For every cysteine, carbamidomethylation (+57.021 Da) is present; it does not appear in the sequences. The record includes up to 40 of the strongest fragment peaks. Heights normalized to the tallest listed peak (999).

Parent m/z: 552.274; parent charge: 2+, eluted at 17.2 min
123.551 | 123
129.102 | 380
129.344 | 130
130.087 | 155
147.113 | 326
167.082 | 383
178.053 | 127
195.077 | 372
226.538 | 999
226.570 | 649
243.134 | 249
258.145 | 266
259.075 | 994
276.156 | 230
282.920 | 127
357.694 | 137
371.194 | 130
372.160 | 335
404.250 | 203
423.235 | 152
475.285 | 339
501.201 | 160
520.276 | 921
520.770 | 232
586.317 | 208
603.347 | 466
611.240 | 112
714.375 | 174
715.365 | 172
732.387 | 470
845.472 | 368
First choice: [Gln->pyro-Glu]-QM[Oxidation]LEQAKEK
Assignment confidence: almost certain, 99%
Modified residues: cyclisation to pyroglutamate on the N-terminus and oxidation on M2
Elemental formula: C46H78N12O17S
Calculated mass: 1102.5329 Da
Explained intensity: 71%
Cleavages seen: 7 of 8
From protein: Phosphoglycerate kinase (pgk, A0A1M7T5Y9)
Residues: 248-256
Peak annotations:
b2+	259.075
p-CH4SO++	520.276
y6+	732.387
y5+	603.347
y1-H2O+	129.102
b2-CH4SO+	195.077
y7+	845.472
y4+	475.285
b3+	372.160
y1+	147.113
y2-H2O+	258.145
internal LE	243.134
y2+	276.156
y5-NH3+	586.317
y3+	404.250
y6-H2O+	714.375
y6-NH3+	715.365
b4+	501.201
y1-NH3+	130.087
y7++	423.235
y6-H2O++	357.694
internal LEQ	371.194

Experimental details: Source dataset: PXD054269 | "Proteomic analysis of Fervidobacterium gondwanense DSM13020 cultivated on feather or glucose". The analysed material came from Fervidobacterium gondwanense DSM 13020. Sample details: strain: DSM 13020; genome: CP126501. Protein digestion was performed with trypsin. What were the spectra measured on? Orbitrap Exploris 480.